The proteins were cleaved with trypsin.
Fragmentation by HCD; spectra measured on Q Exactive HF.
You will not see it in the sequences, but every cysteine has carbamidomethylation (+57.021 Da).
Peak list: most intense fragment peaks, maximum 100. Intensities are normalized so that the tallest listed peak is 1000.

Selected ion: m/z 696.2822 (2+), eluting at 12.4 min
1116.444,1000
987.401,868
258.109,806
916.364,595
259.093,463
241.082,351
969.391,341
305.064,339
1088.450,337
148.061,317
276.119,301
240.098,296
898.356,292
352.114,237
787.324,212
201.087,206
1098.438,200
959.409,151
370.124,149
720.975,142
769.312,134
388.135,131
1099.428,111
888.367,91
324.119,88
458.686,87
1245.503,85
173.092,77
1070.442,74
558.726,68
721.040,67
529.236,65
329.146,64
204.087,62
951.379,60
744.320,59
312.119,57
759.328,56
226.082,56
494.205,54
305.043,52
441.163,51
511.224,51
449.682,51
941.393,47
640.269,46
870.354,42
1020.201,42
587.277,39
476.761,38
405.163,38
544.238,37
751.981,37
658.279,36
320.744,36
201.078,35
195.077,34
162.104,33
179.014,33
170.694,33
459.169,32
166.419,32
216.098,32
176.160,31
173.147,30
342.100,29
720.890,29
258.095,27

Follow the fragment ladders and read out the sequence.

Charge 2+ and m/z 696.2822 put the neutral mass of the precursor at 1390.550 Da.

y ladder, starting at 19.018 for water plus a proton, read from the C-terminus:
y1 148.061: +129.043 = E
y2 276.119: +128.058 = Q
y3 405.163: +129.044 = E
Delta mass, final y ion to intact peptide (MH+): 986.39 = a stretch of undetermined residues

In the b series, reading runs from the N-terminus and begins at a proton (1.007):
b ion 529.236: +528.229 = a stretch of undetermined residues
b ion 658.279: +129.043 = E
b ion 787.324: +129.045 = E
b ion 916.364: +129.040 = E
b ion 987.401: +71.037 = A
b ion 1116.444: +129.043 = E
Final b -> MH+ less water: 257.10 = a gap that fits A + W, or C(+57.02) + P, or E + Q (order open)

Partial sequence: <528.229>EEEAEQE.

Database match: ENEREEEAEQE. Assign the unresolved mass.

528.229: ENER, 528.229 by calculation
Total: 1390.548 Da calculated, 1390.550 Da from the precursor.

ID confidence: high
Fragment annotation: 148.061 y1; 173.092 int(EA-CO); 201.087 int(EA); 216.098 a2; 226.082 b2-H2O; 258.109 y2-H2O; 259.093 y2-NH3; 276.119 y2; 329.146 int(AEQ); 388.135 y3-NH3; 405.163 y3; 449.682 b7-H2O²⁺; 458.686 b7²⁺; 459.169 y4-NH3; 494.205 b8²⁺; 511.224 b4-H2O; 529.236 b4; 544.238 int(EREE); 558.726 b9²⁺; 640.269 b5-H2O; 658.279 b5; 759.328 a6; 769.312 b6-H2O; 787.324 b6; 888.367 a7; 898.356 b7-H2O; 916.364 b7; 959.409 a8; 969.391 b8-H2O; 987.401 b8; 1088.450 a9; 1098.438 b9-H2O; 1099.428 b9-NH3; 1116.444 b9